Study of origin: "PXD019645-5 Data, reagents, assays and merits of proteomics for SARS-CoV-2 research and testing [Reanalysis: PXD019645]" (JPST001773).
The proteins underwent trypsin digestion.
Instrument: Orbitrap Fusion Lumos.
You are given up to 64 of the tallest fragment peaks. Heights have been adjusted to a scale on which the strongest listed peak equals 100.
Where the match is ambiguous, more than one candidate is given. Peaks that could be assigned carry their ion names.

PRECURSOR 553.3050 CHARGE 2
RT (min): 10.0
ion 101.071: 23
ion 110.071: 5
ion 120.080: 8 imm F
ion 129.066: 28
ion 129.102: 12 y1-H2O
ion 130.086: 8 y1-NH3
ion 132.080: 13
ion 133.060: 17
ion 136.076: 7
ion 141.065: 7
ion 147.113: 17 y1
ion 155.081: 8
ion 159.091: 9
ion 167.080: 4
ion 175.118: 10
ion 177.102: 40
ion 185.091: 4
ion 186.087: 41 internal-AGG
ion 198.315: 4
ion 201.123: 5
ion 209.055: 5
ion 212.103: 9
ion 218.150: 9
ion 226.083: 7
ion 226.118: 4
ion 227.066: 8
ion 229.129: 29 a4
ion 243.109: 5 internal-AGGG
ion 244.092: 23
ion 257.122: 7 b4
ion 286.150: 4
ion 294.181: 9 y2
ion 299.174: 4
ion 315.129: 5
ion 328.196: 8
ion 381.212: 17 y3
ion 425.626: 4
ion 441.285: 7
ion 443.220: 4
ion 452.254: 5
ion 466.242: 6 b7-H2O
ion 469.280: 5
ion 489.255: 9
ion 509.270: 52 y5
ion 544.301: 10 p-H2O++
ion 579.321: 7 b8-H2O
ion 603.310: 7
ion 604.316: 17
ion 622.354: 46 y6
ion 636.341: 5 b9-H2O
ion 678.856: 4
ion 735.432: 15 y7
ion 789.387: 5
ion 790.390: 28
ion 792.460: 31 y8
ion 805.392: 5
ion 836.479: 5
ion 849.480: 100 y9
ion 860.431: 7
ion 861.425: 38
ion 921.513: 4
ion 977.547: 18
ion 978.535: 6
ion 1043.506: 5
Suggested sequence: AAGGGGLLGASFK
Estimated confidence: 0.98
Other contenders: none in contention
PTMs: none | Calculated monoisotopic mass: 1104.5928 Da | Precursor error: +2.4 ppm | Bonds covered: 8 of 12 | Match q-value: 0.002 | Observed mass: 1104.595 Da | Residues the ladder does not order: A1-G4, G9-A10